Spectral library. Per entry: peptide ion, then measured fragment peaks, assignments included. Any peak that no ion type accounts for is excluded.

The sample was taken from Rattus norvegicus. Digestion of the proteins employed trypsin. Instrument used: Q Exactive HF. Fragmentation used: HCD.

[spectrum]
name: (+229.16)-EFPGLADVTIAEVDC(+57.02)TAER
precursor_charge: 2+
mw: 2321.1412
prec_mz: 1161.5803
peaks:
175.119=2752 "y1"
230.170=2167 "tag ion"
304.163=256 "y2"
331.218=1241 "a1"
359.213=7843 "b1"
375.202=324 "y3"
454.231=503 "internal-PGLAD"
476.251=287 "y4"
478.288=2360 "a2"
506.282=10000 "b2"
603.336=706 "b3"
619.256=278 "y5-NH3"
636.278=6088 "y5"
660.356=1072 "b4"
734.282=304 "y6-NH3"
745.444=899 "a5"
751.310=883 "y6"
773.441=2362 "b5"
844.476=1469 "b6"
850.371=1360 "y7"
908.943=678 "y17^2+"
959.503=4057 "b7"
979.416=786 "y8"
982.470=566 "y18^2+"
1050.453=1964 "y9"
1058.577=1220 "b8"
1141.609=272 "b9-H2O"
1152.587=1517 "parent-H2O^2+"
1159.621=903 "b9"
1163.526=859 "y10"
1254.701=298 "b10-H2O"
1264.587=1656 "y11"
1272.698=792 "b10"
1343.750=459 "b11"
1363.655=2956 "y12"
1472.786=713 "b12"
1478.681=1281 "y13"
1549.716=1610 "y14"
1571.859=379 "b13"
1662.807=273 "y15"
1686.885=1438 "b14"
1719.810=748 "y16"
1816.886=4478 "y17"
1963.950=890 "y18"
2148.051=398 "b18"
Estimated confidence: 0.99

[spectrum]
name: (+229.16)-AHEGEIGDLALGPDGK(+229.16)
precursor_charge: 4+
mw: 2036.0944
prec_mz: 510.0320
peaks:
102.056=537 "imm. E"
110.072=980 "imm. H"
155.082=608 "internal-GP"
185.092=377 "internal-PD-CO"
213.087=686 "internal-PD"
230.171=2424 "tag ion"
270.109=542 "internal-GPD"
314.189=471 "y4-H2O^2+"
323.193=2479 "y4^2+"
376.276=6470 "y1"
377.191=1681 "b5^2+"
433.298=3774 "y2"
433.732=795 "b6^2+"
438.267=520 "b2"
462.243=803 "b7^2+"
519.757=10000 "b8^2+"
548.325=3711 "y3"
567.306=547 "b3"
611.813=817 "b10^2+"
645.380=1375 "y4"
702.400=1351 "y5"
753.375=901 "b5"
1038.508=847 "b8"
Estimated confidence: 0.99

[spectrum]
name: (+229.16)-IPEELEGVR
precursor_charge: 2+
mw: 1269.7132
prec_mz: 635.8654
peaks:
175.119=1567 "y1"
230.170=10000 "tag ion"
315.260=2541 "a1"
331.210=1187 "y3"
343.255=3944 "b1"
573.334=588 "y5"
698.393=513 "b4"
702.380=561 "y6"
928.474=4587 "y8"
997.536=438 "b7"
Estimated confidence: 0.99